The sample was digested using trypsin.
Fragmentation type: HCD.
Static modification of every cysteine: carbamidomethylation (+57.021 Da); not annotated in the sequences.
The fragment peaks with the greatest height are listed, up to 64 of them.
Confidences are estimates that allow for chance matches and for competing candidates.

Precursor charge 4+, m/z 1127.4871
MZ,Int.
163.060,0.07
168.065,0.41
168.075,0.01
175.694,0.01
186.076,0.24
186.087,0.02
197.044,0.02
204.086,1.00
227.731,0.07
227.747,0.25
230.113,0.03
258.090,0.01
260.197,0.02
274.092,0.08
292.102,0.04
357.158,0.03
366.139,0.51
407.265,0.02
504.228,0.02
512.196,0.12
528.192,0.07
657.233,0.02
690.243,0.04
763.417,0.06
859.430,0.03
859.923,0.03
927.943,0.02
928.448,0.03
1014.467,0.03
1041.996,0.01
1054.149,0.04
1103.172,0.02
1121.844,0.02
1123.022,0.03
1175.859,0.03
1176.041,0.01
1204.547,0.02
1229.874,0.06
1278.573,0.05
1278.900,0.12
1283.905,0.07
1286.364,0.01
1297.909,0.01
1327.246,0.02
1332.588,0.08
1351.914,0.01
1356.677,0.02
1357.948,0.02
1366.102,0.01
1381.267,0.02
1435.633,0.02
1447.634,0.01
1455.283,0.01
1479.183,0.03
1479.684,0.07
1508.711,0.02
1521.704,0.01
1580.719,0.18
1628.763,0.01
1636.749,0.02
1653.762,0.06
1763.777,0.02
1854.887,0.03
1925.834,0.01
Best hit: TQLGNCSGIGDPTHYGYSTGQPCVFIK with an N-glycan of about 1550 Da, composition not settled (probable, 90%)
Measured neutral mass: 4505.919 Da
Ion assignments:
204.09 HexNAc oxonium
366.14 HexHexNAc oxonium
168.07 HexNAc-2H2O oxonium
186.08 HexNAc-H2O oxonium
1580.72 Y1 2+
512.20 HexHexNAcFuc oxonium
1479.68 Y0 2+ M+1
528.19 Hex2HexNAc oxonium
1283.91 Y5 3+
1653.76 Y1+Fuc 2+
1229.87 Y4 3+
763.42 y6
1054.15 Y1 3+
928.45 y16 2+ M+1
1479.18 Y0 2+
230.11 b2
357.16 int PCV
1175.86 Y3 3+
1854.89 y16
927.94 y16 2+
1121.84 Y2 3+
504.23 int PCVF
407.27 y3
186.09 int GQ
260.20 y2
258.09 int PC